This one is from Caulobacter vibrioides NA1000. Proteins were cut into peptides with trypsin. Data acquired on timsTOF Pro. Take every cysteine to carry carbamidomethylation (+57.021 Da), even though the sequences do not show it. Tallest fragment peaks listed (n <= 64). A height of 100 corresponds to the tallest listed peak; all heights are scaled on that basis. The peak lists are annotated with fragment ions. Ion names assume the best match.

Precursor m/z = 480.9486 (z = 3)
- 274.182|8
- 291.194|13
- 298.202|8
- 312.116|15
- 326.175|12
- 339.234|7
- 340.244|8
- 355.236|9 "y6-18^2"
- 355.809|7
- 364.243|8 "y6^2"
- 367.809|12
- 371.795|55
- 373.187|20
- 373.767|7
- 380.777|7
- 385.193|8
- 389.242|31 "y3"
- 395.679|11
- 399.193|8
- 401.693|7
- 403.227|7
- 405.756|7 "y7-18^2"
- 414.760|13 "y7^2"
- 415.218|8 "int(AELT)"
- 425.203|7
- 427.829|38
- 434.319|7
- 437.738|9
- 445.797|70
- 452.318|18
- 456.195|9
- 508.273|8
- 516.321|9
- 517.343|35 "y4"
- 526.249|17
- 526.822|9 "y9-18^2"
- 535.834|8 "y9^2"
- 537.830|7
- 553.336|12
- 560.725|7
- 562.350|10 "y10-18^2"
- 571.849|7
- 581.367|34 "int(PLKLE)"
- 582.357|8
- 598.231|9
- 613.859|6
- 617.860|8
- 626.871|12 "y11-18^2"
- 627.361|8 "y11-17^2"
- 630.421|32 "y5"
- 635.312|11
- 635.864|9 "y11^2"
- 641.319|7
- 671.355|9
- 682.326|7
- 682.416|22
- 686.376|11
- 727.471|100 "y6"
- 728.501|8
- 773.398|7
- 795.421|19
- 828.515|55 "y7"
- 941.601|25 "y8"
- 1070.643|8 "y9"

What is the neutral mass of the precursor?
1439.824 Da = 3 × (m/z − 1.00728).

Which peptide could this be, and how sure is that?
AVEAELTPLKLEK (99%)

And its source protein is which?
DNA repair protein RecN (CCNA_02062, A0A0H3C835), residues 388 to 400.

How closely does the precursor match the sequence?
The expected m/z is 480.9485, making the error +0.3 ppm.